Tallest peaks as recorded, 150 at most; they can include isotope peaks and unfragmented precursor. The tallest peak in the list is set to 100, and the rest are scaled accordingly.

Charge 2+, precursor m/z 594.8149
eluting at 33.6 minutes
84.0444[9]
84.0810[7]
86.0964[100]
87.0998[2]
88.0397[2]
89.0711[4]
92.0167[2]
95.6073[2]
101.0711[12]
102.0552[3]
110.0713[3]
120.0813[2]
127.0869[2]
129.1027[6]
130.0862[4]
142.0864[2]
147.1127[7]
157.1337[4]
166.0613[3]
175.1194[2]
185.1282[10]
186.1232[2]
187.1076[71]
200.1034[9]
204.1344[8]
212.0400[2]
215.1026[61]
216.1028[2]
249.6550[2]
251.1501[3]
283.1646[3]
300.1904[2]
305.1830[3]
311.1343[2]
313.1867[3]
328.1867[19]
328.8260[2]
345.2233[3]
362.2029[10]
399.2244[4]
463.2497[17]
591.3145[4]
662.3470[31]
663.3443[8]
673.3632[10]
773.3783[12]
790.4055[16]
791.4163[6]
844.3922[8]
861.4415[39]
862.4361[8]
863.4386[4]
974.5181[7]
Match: DVIAQAQTGTGK
Probability: 99%
Chemical formula: C49H85N15O19
Calculated monoisotopic mass: 1187.6146 Da
Precursor mass error: +0.5 ppm
Backbone bonds with an ion: 10 of 11
Protein's organism: Helicobacter pylori
What each peak is: 84.0444 Imm-Q-NH3, 84.0810 Imm-K-NH3, 86.0964 Imm-L/I, 87.0998 Imm-L/I isotope, 88.0397 a1+, 101.0711 Imm-Q, 129.1027 y1-H2O+, 130.0862 y1-NH3+, 147.1127 y1+, 157.1337 internal-IA-CO, 185.1282 internal-IA, 186.1232 y2-H2O+, 187.1076 a2+, 200.1034 internal-AQ, 204.1344 y2+, 215.1026 b2+, 300.1904 a3+, 305.1830 y3+, 313.1867 internal-IAQ, 328.1867 b3+, 362.2029 y4+, 399.2244 b4+, 463.2497 y5+, 591.3145 y6+, 662.3470 y7+, 663.3443 y7+ isotope, 773.3783 y8-NH3+, 790.4055 y8+, 861.4415 y9+, 974.5181 y10+

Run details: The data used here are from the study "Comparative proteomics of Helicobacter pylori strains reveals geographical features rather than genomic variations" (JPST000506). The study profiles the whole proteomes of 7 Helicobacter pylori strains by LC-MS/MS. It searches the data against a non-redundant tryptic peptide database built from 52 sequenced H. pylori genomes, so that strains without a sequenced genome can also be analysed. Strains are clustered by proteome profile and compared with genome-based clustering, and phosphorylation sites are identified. The peptides result from digestion with trypsin.